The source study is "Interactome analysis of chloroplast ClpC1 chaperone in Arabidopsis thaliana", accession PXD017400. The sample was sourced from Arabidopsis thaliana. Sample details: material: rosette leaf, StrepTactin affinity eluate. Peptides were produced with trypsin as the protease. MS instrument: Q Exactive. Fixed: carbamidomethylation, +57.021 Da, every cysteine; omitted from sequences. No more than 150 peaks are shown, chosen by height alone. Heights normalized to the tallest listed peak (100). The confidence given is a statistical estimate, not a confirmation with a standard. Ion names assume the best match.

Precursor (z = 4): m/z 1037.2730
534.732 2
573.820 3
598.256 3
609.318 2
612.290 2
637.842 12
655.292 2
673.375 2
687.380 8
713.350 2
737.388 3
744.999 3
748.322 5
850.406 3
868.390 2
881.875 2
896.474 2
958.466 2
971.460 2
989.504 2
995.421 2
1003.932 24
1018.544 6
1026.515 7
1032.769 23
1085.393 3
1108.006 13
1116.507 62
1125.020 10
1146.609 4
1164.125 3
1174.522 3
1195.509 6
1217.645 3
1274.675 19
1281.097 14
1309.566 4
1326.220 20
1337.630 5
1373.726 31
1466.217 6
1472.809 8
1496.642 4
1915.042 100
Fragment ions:
* 612.290 = y5
* 713.350 = y6 +T
* 850.406 = y7 +H
* 1195.509 = y11
* 598.256 = y11^2
* 1309.566 = y12 +N
* 655.292 = y12^2
* 748.322 = y13^2 +W
* 1003.932 = y18^2
* 1116.507 = y20^2 +PK
* 1281.097 = y23^2 +TLD
* 1337.630 = y24^2 +L
* 1018.544 = b8
* 1146.609 = b9 +Q
* 573.820 = b9^2
* 1217.645 = b10 +A
* 609.318 = b10^2
* 1274.675 = b11 +G
* 637.842 = b11^2
* 1373.726 = b12 +V
* 687.380 = b12^2
* 1472.809 = b13 +V
* 1915.042 = b17
* 1326.220 = b24^2
* 995.421 = y18-NH3^2
* 1108.006 = y20-NH3^2
* 1032.769 = precursor-H2O^4
ID: YLLERITEQAGVVLTLDPKPIEGDWNGAGCHTNYSTK, probability 90%
Precursor mass error: +2.4 ppm
Matched intensity: 87%
Bonds covered: 15 of 36
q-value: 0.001
Order not shown by the fragments: Y1-E8, T15-D17, P18-K19, P20-D24, G27-C30, N33-K37